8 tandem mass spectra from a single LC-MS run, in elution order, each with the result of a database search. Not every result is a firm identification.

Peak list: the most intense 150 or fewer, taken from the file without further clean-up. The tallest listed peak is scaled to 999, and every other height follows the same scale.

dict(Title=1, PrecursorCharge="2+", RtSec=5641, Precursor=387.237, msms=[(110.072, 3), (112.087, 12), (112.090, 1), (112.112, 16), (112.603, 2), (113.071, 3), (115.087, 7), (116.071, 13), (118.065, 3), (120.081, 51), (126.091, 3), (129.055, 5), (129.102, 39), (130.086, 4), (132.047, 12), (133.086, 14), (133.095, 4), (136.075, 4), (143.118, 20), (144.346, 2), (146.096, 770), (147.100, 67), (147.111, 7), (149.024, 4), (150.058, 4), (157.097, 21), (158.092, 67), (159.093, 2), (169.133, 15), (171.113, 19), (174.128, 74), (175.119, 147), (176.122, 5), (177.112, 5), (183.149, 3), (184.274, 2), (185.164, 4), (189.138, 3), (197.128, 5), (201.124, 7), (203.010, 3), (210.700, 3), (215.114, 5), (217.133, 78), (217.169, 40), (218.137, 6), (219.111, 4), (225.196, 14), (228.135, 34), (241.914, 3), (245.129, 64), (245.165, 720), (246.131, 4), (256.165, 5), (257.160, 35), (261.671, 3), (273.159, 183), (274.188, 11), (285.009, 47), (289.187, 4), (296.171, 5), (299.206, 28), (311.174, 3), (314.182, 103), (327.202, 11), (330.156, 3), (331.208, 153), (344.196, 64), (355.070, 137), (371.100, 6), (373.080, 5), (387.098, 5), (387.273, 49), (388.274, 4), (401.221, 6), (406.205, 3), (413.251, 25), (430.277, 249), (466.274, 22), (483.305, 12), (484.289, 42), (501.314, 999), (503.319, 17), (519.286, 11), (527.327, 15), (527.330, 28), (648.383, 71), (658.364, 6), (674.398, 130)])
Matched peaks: 175.119 (y1), 274.188 (y2), 331.208 (y3), 430.277 (y4), 501.314 (y5), 648.383 (y6), 126.091 (b1), 273.159 (b2), 344.196 (b3), 158.092 (y1-17), 257.160 (y2-17), 314.182 (y3-17), 413.251 (y4-17), 484.289 (y5-17), 245.165 (a2), 129.102 (int. VG-28), 143.118 (int. AV-28), 157.097 (int. VG), 171.113 (int. AV), 219.111 (int. FA), 228.135 (int. AVG), 256.165 (int. VGV), 327.202 (int. AVGV), 112.087 (imm R-17), 120.081 (imm F), 176.122 (y1 M+1)
Proposed peptide: [Delta:H(2)C(2)]-VFAVGVR (prob. 0.80); else other (prob. 0.20)

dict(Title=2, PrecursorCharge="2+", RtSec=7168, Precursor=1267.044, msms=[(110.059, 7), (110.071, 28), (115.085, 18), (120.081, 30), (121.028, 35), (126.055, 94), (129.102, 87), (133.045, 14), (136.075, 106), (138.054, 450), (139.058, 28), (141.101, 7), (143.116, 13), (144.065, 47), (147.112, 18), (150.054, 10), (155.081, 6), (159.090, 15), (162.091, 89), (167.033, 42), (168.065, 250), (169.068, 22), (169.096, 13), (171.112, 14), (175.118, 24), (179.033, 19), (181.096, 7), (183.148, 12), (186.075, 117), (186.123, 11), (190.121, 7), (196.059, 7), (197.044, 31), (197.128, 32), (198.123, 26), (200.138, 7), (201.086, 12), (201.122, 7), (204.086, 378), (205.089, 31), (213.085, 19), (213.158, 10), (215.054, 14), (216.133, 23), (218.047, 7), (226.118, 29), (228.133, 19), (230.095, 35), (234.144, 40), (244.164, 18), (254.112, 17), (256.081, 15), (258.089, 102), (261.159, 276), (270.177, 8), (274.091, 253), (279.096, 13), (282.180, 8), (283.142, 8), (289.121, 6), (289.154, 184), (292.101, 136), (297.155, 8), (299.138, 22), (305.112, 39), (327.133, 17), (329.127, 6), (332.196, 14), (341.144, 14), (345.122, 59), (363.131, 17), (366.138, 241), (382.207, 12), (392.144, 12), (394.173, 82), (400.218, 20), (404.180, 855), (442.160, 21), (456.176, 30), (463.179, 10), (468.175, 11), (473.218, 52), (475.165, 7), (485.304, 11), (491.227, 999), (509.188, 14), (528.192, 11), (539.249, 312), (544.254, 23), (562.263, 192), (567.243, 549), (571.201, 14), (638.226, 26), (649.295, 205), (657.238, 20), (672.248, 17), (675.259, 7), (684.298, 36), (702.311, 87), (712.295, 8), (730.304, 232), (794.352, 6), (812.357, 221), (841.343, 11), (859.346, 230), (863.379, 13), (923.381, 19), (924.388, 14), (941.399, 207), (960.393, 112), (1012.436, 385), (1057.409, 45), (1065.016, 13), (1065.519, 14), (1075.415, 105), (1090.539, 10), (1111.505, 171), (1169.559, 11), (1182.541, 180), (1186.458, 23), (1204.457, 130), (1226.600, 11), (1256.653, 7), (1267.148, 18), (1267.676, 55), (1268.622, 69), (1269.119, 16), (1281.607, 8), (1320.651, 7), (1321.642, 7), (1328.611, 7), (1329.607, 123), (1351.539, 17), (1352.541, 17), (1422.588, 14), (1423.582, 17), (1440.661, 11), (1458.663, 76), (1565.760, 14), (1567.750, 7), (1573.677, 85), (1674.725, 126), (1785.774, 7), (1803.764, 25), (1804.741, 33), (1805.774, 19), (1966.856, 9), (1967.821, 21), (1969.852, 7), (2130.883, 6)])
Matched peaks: 147.112 (y1), 234.144 (y2), 394.173 (y3), 491.227 (y4), 562.263 (y5), 649.295 (y6), 812.357 (y7), 941.399 (y8), 1012.436 (y9), 1111.505 (y10), 1182.541 (y11), 1329.607 (y12), 1458.663 (y13), 1573.677 (y14), 1674.725 (y15), 1803.764 (y16), 289.154 (b2), 404.180 (b3), 567.243 (b4), 730.304 (b5), 859.346 (b6), 960.393 (b7), 1075.415 (b8), 1204.457 (b9), 1351.539 (b10), 129.102 (y1-18), 216.133 (y2-18), 473.218 (y4-18), 544.254 (y5-18), 794.352 (y7-18), 923.381 (y8-18), 712.295 (b5-18), 841.343 (b6-18), 1057.409 (b8-18), 1186.458 (b9-18), 261.159 (a2), 539.249 (a4), 702.311 (a5), 141.101 (int. AP-28), 143.116 (int. AV-28), 169.096 (int. AP), 171.112 (int. AV), 201.086 (int. AE), 230.095 (int. PC[Carbamidomethyl]-28), 258.089 (int. PC[Carbamidomethyl]), 279.096 (int. YD), 299.138 (int. YY-28), 327.133 (int. YY), 329.127 (int. APC[Carbamidomethyl]), 345.122 (int. PC[Carbamidomethyl]S), 392.144 (int. DEF), 442.160 (int. YDY), 456.176 (int. YYE), 463.179 (int. DEFA), 475.165 (int. ETDE), 509.188 (int. YETD), 571.201 (int. DYYE), 120.081 (imm F), 136.075 (imm Y), 924.388 (y8-18 M+1), 1352.541 (b10 M+1)
Proposed peptide: [Delta:H(2)C(2)]-VYDYYETDEFAVAEYSAPC[Carbamidomethyl]SK (prob. 0.90)

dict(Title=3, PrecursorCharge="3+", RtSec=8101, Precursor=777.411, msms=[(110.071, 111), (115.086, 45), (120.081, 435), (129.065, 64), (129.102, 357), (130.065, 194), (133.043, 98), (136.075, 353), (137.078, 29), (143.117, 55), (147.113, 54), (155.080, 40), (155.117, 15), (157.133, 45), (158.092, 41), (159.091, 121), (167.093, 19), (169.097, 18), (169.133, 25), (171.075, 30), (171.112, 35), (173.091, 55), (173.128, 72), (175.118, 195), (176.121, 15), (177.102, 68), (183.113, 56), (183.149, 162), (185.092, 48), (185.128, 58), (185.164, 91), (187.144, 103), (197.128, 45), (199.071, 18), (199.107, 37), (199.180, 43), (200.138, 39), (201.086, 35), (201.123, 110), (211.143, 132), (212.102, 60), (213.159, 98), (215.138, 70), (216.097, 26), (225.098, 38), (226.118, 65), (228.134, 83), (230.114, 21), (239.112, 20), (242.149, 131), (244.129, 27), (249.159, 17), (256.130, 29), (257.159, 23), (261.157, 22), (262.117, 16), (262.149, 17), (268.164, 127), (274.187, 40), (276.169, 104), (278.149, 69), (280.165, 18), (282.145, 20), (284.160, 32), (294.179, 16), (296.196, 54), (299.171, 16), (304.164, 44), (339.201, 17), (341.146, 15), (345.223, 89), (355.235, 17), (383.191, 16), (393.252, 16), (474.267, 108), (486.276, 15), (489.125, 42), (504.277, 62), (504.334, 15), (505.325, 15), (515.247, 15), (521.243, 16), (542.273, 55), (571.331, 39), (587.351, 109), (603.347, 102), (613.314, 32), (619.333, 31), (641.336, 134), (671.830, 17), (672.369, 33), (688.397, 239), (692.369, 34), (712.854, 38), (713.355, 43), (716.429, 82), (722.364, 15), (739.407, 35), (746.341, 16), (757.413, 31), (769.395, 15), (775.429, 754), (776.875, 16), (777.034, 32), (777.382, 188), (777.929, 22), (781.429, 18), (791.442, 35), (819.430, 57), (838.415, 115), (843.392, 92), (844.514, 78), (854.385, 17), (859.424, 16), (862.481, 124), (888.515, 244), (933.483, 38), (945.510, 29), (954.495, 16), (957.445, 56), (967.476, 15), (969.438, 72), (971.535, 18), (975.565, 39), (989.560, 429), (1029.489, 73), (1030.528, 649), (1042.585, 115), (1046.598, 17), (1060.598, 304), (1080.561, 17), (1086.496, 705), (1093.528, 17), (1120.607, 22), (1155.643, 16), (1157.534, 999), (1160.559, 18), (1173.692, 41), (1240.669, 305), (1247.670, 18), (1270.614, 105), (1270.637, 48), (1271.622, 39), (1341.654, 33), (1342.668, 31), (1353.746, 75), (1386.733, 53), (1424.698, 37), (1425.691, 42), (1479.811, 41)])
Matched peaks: 175.118 (y1), 274.187 (y2), 345.223 (y3), 474.267 (y4), 587.351 (y5), 294.179 (y5^2), 688.397 (y6), 775.429 (y7), 888.515 (y8), 989.560 (y9), 1060.598 (y10), 1173.692 (y11), 304.164 (b2), 542.273 (b4), 641.336 (b5), 843.392 (b7), 515.247 (b8^2), 1086.496 (b9), 1157.534 (b10), 1270.614 (b11), 1341.654 (b12), 158.092 (y1-17), 257.159 (y2-17), 757.413 (y7-18), 486.276 (y9-18^2), 1042.585 (y10-18), 954.495 (y18-18^2), 1424.698 (b13-18), 712.854 (b13-18^2), 769.395 (b14-18^2), 177.102 (a1), 276.169 (a2), 129.065 (int. GA), 143.117 (int. AV-28), 155.080 (int. AT-18), 157.133 (int. AL-28), 171.112 (int. AV), 173.091 (int. AT), 173.128 (int. VT-28), 183.113 (int. VT-18), 185.128 (int. AL), 187.144 (int. TI-28), 197.128 (int. TI-18), 201.086 (int. EA), 201.123 (int. VT), 215.138 (int. TI), 239.112 (int. TH), 242.149 (int. GAL), 110.071 (imm H), 120.081 (imm F), 159.091 (imm W), 176.121 (y1 M+1), 713.355 (b13-18^2 M+1), 1271.622 (b11 M+1), 1342.668 (b12 M+1), 1425.691 (b13-18 M+1)
Proposed peptide: [Carbamidomethyl]-FVTHVSDWGALATISTLEAVR (prob. 0.35); else FVTH[Carbamidomethyl]VSDWGALATISTLEAVR (prob. 0.20); else other (prob. 0.45)
The site of the modification is ambiguous.

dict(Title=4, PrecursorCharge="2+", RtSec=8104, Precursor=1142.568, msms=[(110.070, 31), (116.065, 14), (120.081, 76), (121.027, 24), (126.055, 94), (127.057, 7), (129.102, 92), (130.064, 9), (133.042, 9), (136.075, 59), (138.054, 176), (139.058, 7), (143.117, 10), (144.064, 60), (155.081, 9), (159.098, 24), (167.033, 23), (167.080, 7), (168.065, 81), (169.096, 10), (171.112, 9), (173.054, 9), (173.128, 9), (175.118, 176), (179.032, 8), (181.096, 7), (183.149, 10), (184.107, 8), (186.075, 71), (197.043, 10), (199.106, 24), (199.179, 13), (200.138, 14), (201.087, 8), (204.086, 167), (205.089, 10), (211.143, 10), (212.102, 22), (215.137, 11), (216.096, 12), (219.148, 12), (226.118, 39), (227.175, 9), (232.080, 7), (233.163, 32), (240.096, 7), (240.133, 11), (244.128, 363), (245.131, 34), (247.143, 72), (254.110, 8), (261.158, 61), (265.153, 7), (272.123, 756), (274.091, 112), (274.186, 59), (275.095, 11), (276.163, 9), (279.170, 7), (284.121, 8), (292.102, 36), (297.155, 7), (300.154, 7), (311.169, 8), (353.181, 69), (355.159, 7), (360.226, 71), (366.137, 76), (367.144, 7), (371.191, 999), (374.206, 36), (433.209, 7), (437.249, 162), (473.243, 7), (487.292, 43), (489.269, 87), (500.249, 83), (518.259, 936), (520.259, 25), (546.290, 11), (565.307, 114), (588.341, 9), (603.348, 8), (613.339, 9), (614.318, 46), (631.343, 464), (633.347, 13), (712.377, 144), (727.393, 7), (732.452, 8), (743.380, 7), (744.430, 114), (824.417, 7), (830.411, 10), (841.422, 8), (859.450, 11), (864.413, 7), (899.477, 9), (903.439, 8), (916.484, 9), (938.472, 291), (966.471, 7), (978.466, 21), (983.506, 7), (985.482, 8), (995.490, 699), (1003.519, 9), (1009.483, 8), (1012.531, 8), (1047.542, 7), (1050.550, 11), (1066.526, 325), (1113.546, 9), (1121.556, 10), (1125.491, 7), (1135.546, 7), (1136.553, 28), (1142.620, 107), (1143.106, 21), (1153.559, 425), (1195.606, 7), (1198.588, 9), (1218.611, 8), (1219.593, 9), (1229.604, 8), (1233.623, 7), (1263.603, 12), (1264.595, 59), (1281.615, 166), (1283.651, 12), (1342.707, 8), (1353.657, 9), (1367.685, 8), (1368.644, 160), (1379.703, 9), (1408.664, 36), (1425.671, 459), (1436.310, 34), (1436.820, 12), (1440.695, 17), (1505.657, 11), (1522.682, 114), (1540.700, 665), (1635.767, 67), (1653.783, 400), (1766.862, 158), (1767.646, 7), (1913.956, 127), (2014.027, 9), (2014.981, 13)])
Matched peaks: 175.118 (y1), 274.186 (y2), 437.249 (y3), 565.307 (y4), 712.377 (y5), 841.422 (y6), 938.472 (y7), 995.490 (y8), 1066.526 (y9), 1153.559 (y10), 1281.615 (y11), 1368.644 (y12), 1425.671 (y13), 1540.700 (y14), 1653.783 (y15), 1766.862 (y16), 173.054 (b1), 272.123 (b2), 371.191 (b3), 518.259 (b4), 631.343 (b5), 744.430 (b6), 859.450 (b7), 978.466 (y8-17), 1135.546 (y10-18), 1263.603 (y11-18), 1264.595 (y11-17), 1522.682 (y14-18), 1635.767 (y15-18), 254.110 (b2-18), 353.181 (b3-18), 500.249 (b4-18), 1113.546 (b10-18), 244.128 (a2), 603.348 (a5), 155.081 (int. GP), 199.179 (int. LI-28), 216.096 (int. SQ), 219.148 (int. VF-28), 226.118 (int. AGP), 227.175 (int. LI), 233.163 (int. FL-28), 247.143 (int. VF), 261.158 (int. FL), 284.121 (int. GPE), 355.159 (int. AGPE), 360.226 (int. VFL), 489.269 (int. FLID), 120.081 (imm F), 136.075 (imm Y), 245.131 (a2 M+1)
Proposed peptide: [Carbamidomethyl]-DVVFLIDGSQSAGPEFQYVR (prob. 0.55); else D[Carbamidomethyl]VVFLIDGSQSAGPEFQYVR (prob. 0.10); else other (prob. 0.35)
The site of the modification is ambiguous.

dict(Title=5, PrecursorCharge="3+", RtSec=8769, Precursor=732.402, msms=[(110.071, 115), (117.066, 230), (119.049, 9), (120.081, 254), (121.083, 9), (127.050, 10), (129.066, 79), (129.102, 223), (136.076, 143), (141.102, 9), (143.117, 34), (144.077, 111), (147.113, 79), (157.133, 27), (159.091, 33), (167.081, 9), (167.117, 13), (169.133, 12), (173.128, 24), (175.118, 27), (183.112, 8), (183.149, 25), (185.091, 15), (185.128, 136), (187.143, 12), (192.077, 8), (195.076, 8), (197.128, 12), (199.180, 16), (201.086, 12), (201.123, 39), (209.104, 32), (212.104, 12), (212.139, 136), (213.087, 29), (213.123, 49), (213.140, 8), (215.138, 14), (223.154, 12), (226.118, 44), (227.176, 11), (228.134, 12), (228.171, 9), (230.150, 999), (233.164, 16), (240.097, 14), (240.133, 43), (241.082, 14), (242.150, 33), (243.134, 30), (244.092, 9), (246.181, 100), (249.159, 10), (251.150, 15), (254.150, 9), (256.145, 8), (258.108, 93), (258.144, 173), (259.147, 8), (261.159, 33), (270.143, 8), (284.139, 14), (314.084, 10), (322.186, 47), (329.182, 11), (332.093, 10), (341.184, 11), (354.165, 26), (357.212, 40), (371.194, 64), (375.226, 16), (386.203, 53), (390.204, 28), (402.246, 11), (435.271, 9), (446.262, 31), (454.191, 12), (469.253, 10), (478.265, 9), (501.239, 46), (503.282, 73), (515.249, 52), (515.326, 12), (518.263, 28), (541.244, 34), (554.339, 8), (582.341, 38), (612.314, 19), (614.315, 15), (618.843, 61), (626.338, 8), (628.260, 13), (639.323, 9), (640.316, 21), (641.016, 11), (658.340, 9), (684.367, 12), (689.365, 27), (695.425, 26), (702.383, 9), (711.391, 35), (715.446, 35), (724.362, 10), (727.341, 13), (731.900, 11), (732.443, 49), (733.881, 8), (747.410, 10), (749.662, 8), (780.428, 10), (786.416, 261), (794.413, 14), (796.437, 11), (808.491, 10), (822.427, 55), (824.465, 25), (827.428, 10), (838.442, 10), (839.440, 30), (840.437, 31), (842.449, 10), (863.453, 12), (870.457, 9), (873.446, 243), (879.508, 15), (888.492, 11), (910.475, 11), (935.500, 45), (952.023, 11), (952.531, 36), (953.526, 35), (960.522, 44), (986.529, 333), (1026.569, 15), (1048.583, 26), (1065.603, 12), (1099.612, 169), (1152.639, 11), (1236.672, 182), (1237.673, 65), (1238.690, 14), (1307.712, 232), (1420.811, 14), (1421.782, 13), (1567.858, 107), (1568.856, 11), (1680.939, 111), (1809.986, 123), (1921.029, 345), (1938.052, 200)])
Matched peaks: 147.113 (y1), 246.181 (y2), 375.226 (y3), 446.262 (y4), 503.282 (y5), 689.365 (y6), 786.416 (y7), 873.446 (y8), 986.529 (y9), 1099.612 (y10), 1236.672 (y11), 618.843 (y11^2), 1307.712 (y12), 1567.858 (y14), 1680.939 (y15), 1809.986 (y16), 1938.052 (y17), 258.144 (b2), 386.203 (b3), 515.249 (b4), 129.102 (y1-18), 228.171 (y2-18), 357.212 (y3-18), 702.383 (y13-17^2), 1921.029 (y17-17), 960.522 (y17-18^2), 240.133 (b2-18), 838.442 (b14-17^2), 117.066 (a1), 230.150 (a2), 129.066 (int. GA), 157.133 (int. LA-28), 167.081 (int. SP-18), 173.128 (int. LS-28), 183.112 (int. LS-18), 185.091 (int. SP), 185.128 (int. LA), 199.180 (int. IL-28), 201.086 (int. AE), 201.123 (int. LS), 209.104 (int. AH), 215.138 (int. EL-28), 223.154 (int. HI-28), 227.176 (int. IL), 233.164 (int. LF-28), 240.097 (int. QE-18), 242.150 (int. LQ), 243.134 (int. EL), 251.150 (int. HI), 256.145 (int. PW-28), 258.108 (int. QE), 261.159 (int. LF), 284.139 (int. PW), 322.186 (int. LAH), 371.194 (int. LQE), 390.204 (int. ELF), 435.271 (int. LAHI), 469.253 (int. FLAH), 518.263 (int. QELF), 541.244 (int. PWGAE), 110.071 (imm H), 120.081 (imm F), 159.091 (imm W), 121.083 (imm F M+1), 259.147 (b2 M+1), 1237.673 (y11 M+1), 1568.856 (y14 M+1)
Proposed peptide: [Carbamidomethyl]-SLQELFLAHILSPWGAEVK (prob. 0.70); else other (prob. 0.30)

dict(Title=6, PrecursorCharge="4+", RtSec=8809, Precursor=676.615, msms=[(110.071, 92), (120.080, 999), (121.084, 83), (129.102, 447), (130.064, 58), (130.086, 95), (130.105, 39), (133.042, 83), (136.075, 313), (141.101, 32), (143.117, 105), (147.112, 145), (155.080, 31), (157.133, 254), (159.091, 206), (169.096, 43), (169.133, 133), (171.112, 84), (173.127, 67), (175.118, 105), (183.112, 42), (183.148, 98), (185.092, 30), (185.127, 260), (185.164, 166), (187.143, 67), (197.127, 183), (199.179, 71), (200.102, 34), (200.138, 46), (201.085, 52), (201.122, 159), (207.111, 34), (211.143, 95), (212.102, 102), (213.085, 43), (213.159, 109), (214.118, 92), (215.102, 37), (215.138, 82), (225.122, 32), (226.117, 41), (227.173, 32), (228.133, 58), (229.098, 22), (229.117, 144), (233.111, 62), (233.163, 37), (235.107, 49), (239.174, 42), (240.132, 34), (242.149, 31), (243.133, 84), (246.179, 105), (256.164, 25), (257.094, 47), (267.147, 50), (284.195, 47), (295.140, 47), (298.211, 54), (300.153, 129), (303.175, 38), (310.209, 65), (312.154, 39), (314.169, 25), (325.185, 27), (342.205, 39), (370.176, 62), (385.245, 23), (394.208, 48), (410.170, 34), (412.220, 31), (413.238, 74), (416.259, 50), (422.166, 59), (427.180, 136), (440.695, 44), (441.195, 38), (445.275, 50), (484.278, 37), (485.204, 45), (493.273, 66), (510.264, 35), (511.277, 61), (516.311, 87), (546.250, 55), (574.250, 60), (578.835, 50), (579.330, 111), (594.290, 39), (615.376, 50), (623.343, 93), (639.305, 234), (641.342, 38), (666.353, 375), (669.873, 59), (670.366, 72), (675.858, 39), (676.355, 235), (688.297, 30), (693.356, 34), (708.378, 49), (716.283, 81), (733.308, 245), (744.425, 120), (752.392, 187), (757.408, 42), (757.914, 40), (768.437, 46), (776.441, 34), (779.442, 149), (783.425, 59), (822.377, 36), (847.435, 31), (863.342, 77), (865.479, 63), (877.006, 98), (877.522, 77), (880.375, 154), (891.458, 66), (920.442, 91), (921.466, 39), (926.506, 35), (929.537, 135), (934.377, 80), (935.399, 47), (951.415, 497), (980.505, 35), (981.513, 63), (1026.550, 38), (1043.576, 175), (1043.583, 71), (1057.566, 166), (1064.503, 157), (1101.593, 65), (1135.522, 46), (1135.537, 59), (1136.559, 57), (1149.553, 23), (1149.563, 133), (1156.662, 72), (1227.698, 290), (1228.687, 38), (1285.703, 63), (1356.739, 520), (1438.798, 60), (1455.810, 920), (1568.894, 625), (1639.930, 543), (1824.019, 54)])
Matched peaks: 147.112 (y1), 246.179 (y2), 445.275 (y4), 516.311 (y5), 615.376 (y6), 744.425 (y7), 929.537 (y9), 1043.583 (y10), 1156.662 (y11), 578.835 (y11^2), 1227.698 (y12), 1356.739 (y13), 1455.810 (y14), 1568.894 (y15), 1639.930 (y16), 877.006 (y17^2), 212.102 (b2), 733.308 (b7), 880.375 (b8), 951.415 (b9), 1064.503 (b10), 1135.537 (b11), 980.505 (b19^2), 129.102 (y1-18), 130.086 (y1-17), 1026.550 (y10-17), 669.873 (y13-18^2), 670.366 (y13-17^2), 776.441 (y15-17^2), 143.117 (int. VA-28), 155.080 (int. PG), 157.133 (int. AL-28), 171.112 (int. VA), 185.127 (int. AL), 185.164 (int. IV-28), 200.102 (int. AQ), 200.138 (int. LN-28), 201.085 (int. EA), 201.122 (int. VE-28), 207.111 (int. SF-28), 213.159 (int. IV), 228.133 (int. LN), 229.117 (int. VE), 235.107 (int. SF), 242.149 (int. VAA), 256.164 (int. ALA), 284.195 (int. AIV), 298.211 (int. LAI), 300.153 (int. VEA), 314.169 (int. EAL), 413.238 (int. AIVE), 120.080 (imm F), 121.084 (imm F M+1), 130.105 (y1-18 M+1)
Proposed peptide: [Carbamidomethyl]-GPGTSFEFALAIVEALNGKEVAAQVK (prob. 0.50); else GPGTSFE[Carbamidomethyl]FALAIVEALNGKEVAAQVK (prob. 0.10); else other (prob. 0.40)
The site of the modification is ambiguous.

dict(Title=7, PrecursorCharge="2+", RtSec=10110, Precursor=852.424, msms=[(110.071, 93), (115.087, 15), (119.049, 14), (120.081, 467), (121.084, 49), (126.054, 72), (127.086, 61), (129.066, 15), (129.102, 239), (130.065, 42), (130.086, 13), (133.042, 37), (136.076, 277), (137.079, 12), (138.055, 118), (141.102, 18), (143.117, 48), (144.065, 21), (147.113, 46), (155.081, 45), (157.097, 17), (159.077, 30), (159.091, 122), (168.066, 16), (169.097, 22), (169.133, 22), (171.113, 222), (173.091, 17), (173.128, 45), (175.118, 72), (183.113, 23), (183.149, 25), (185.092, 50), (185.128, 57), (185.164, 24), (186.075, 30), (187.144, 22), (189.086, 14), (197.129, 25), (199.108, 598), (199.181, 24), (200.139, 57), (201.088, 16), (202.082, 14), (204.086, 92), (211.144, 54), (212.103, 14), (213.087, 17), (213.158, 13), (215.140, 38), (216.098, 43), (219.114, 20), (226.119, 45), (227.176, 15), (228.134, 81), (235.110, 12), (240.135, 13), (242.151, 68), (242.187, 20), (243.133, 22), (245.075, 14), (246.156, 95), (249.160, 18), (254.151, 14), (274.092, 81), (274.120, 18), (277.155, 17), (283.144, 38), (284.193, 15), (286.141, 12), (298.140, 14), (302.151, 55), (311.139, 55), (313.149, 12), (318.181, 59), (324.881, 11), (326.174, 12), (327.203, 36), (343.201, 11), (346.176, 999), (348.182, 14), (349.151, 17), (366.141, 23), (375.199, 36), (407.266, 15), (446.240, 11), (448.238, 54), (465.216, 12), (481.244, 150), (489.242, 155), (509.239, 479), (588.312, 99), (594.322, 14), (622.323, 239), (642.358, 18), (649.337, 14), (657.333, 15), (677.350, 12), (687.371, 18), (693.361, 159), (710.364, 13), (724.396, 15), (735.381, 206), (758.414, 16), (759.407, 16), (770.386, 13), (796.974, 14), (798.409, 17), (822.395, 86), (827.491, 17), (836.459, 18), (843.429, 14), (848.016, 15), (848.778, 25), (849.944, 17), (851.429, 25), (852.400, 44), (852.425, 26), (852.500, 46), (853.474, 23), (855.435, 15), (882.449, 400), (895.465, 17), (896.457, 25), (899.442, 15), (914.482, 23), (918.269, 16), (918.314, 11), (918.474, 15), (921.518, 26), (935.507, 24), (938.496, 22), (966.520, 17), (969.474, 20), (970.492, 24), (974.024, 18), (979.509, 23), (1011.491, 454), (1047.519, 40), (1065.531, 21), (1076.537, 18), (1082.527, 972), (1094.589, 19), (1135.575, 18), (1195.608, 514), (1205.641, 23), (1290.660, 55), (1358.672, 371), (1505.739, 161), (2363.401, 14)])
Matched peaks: 175.118 (y1), 246.156 (y2), 375.199 (y3), 489.242 (y4), 588.312 (y5), 735.381 (y6), 882.449 (y7), 1011.491 (y8), 1082.527 (y9), 1195.608 (y10), 1358.672 (y11), 1505.739 (y12), 199.108 (b2), 346.176 (b3), 509.239 (b4), 622.323 (b5), 693.361 (b6), 822.395 (b7), 969.474 (b8), 171.113 (a2), 318.181 (a3), 481.244 (a4), 843.429 (precursor-18^2), 852.425 (precursor^2), 173.091 (int. AE-28), 185.128 (int. LA), 201.088 (int. AE), 219.114 (int. AF), 249.160 (int. YL-28), 277.155 (int. YL), 283.144 (int. FY-28), 311.139 (int. FY), 120.081 (imm F), 136.076 (imm Y), 121.084 (imm F M+1), 137.079 (imm Y M+1)
Proposed peptide: [Delta:H(2)C(2)]-TAFYLAEFFVNEAR (prob. 0.90)

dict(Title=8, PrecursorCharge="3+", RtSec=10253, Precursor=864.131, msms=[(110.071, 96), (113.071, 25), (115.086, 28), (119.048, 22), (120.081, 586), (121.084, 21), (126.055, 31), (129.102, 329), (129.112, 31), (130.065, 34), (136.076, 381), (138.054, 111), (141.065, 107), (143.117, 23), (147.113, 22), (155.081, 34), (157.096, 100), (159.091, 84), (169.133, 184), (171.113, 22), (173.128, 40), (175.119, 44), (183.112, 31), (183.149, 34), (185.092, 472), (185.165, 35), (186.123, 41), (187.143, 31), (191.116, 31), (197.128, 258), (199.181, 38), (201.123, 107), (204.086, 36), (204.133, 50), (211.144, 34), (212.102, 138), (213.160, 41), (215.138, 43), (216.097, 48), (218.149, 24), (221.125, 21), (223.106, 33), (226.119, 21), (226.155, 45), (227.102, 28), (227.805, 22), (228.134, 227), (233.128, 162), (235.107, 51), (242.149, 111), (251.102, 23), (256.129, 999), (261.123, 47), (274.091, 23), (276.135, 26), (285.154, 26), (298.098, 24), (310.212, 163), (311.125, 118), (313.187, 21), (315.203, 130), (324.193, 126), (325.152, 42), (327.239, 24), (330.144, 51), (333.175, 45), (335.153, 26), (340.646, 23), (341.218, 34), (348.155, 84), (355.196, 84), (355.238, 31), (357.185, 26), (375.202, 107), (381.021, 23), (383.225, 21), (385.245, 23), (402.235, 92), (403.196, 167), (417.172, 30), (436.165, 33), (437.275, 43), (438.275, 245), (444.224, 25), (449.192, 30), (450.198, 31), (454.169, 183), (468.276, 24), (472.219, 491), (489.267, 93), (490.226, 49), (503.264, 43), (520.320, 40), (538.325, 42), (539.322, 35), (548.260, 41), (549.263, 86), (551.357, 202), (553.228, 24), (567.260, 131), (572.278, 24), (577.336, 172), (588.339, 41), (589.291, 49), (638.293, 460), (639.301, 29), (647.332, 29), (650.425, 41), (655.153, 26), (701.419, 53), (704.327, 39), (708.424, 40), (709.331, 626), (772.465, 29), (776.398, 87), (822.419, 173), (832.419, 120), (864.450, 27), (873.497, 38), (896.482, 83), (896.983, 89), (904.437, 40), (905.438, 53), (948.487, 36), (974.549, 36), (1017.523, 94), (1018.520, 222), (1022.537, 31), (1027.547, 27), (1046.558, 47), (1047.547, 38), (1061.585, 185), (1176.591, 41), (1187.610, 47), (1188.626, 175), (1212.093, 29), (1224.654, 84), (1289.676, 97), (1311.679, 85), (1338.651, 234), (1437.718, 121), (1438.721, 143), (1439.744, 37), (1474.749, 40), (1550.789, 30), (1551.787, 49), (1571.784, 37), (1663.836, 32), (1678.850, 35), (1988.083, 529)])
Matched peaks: 147.113 (y1), 204.133 (y2), 333.175 (y3), 589.291 (y5), 704.327 (y6), 832.419 (y7), 1046.558 (y9), 1338.651 (y11), 1437.718 (y12), 1550.789 (y13), 1678.850 (y14), 896.482 (y15^2), 1988.083 (y17), 185.092 (b2), 256.129 (b3), 403.196 (b4), 490.226 (b5), 129.102 (y1-18), 186.123 (y2-18), 572.278 (y5-17), 472.219 (b5-18), 157.096 (a2), 228.134 (a3), 375.202 (a4), 276.135 (int. GAF), 310.212 (int. IPV), 341.218 (int. VIQ), 551.357 (int. PVIQI), 650.425 (int. PVIQIV), 120.081 (imm F), 136.076 (imm Y), 121.084 (imm F M+1), 896.983 (y15^2 M+1), 1438.721 (y12 M+1), 1551.787 (y13 M+1)
Proposed peptide: [Delta:H(2)C(2)]-TGAFSIPVIQIVYETLKDQQEGK (prob. 0.90)

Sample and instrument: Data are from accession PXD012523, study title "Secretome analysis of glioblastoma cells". The sample was prepared from Homo sapiens. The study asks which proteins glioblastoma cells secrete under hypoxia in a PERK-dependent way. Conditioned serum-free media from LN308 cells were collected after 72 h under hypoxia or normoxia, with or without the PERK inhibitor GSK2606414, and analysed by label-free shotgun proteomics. Sample conditions: strain: LN308 glioblastoma cell line; material: conditioned medium (secretome); medium: serum-free DMEM; extract: ethanol-precipitated proteins, tryptic digest. Digested with trypsin. The spectra were recorded on Q Exactive.